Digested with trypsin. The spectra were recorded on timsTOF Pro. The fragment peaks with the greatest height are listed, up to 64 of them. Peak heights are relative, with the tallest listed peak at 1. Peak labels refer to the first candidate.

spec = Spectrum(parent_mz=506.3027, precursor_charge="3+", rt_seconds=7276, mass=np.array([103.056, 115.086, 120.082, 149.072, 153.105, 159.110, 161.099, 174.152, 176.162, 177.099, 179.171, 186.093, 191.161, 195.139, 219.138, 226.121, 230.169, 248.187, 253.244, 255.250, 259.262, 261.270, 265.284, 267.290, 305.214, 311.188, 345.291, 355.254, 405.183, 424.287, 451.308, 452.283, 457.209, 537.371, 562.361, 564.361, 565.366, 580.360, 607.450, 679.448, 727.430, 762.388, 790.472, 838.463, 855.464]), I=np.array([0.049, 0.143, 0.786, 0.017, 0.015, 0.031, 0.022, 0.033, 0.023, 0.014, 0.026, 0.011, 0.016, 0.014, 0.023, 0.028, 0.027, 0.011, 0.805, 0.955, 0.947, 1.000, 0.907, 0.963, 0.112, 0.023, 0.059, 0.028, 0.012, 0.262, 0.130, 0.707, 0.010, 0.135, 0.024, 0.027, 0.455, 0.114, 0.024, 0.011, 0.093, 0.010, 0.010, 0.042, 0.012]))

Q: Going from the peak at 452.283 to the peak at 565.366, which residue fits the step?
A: Between the peaks lies a gap of 113.083, matching leucine or isoleucine (L/I), for which the residue mass is 113.084.

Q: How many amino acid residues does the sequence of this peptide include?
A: It has 7 residues.

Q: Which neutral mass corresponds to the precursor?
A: First m/z − 1.00728, then × 3: 1515.886 Da.

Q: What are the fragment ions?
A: imm F = 120.082, intact tag = 305.214, a1 = 424.287, b1 = 452.283, a2 = 537.371, b2 = 565.366, y2 = 580.360, y3 = 727.430, b4 = 790.472, y4-NH3 = 838.463

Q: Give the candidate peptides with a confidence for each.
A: [+304.2071]-FIPQFEK[+304.2071], 95%

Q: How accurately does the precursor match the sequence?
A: The mass error is -5.5 ppm, as the calculated m/z is 506.3055.

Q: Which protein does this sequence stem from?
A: Tubulin tyrosine ligase-like family, member 12 (Ttll12, G3HXU0), residues 542 to 548.

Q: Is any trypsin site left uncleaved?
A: No.